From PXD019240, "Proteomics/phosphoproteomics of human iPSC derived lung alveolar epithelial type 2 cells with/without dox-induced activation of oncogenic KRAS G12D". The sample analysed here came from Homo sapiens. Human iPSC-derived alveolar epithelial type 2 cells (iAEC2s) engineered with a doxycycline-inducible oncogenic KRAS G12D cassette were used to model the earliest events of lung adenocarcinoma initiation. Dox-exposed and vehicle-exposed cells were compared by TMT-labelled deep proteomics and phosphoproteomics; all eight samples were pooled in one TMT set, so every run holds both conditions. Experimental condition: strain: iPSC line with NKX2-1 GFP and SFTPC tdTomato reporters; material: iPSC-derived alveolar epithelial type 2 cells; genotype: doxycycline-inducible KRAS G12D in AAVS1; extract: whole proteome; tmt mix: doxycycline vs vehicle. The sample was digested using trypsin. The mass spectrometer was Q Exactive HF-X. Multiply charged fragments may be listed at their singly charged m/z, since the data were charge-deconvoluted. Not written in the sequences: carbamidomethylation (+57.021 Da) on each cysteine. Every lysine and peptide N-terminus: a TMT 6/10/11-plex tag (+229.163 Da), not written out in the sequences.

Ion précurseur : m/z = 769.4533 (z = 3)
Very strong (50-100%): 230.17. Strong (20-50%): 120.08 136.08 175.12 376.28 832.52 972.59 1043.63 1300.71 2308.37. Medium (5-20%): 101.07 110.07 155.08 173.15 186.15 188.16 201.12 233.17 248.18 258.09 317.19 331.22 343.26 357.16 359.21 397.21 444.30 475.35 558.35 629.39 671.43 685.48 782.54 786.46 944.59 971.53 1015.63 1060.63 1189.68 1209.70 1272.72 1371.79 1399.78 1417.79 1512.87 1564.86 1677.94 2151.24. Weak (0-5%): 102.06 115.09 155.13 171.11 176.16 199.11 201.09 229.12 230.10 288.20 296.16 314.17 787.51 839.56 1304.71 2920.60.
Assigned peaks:
* 376.28 = y1
* 475.35 = y2
* 685.48 = y4
* 782.54 = y5
* 839.56 = y6
* 331.22 = b1
* 444.30 = b2
* 558.35 = b3
* 671.43 = b4
* 101.07 = immonium Q
* 102.06 = immonium E
* 230.17 = whole tag
Putative peptide: TLNINGQIPTGEGPPLVK
ID confidence: 90%
Mods: only the fixed ones; Monoisotopic mass: 2305.3411 Da; Error: -1.3 ppm; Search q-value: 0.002; From protein: Protein 4.1 (EPB41, P11171)